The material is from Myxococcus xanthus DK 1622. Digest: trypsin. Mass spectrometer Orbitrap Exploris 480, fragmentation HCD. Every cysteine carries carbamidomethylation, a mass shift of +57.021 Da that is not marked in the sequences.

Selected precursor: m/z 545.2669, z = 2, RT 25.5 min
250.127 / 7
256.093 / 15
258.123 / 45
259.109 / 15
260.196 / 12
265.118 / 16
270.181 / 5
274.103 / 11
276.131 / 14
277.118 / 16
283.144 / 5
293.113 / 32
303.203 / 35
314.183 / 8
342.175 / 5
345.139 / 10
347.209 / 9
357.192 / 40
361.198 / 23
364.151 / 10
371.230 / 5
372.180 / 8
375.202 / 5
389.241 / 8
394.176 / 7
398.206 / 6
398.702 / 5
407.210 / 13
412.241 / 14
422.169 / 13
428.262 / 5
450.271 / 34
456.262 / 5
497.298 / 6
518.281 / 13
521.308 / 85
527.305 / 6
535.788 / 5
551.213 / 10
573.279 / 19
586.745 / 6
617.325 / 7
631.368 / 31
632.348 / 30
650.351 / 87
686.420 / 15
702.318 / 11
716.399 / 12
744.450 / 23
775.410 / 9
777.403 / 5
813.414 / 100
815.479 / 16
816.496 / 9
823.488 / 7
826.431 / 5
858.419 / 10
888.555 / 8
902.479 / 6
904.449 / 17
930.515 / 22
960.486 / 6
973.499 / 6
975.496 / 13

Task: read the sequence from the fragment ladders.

The precursor has m/z 545.2669 and charge 2+, which gives a neutral mass of 1088.519 Da.

y ladder, read from the C-terminal end, beginning with water plus a proton (19.018):
y? 303.203: +284.185 = a gap that fits K + R (order open)
y? 450.271: +147.068 = F
y? 521.308: +71.037 = A
y? 650.351: +129.043 = E
y? 813.414: +163.063 = Y
y? 960.486: +147.072 = F
Remaining mass between the last y ion and MH+: 129.04 = E

Combined: EFYEAF[284.185]. These steps give only the mass of each gap.

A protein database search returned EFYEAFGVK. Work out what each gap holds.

284.185 Da is GVK, whose residues add up to 284.185.
The whole peptide comes to 1088.518 Da, against 1088.519 measured.

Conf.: 0.99
Peak identities:
| m/z | ion |
|---|---|
| 259.109 | b2-H2O |
| 265.118 | int. YE-CO |
| 277.118 | b2 |
| 293.113 | int. YE |
| 303.203 | y3 |
| 364.151 | int. YEA |
| 375.202 | int. AFGV |
| 398.206 | y7-H2O++ |
| 398.702 | y7-NH3++ |
| 407.210 | y7++ |
| 422.169 | b3-H2O |
| 450.271 | y4 |
| 521.308 | y5 |
| 551.213 | b4-H2O |
| 650.351 | y6 |
| 813.414 | y7 |
| 960.486 | y8 |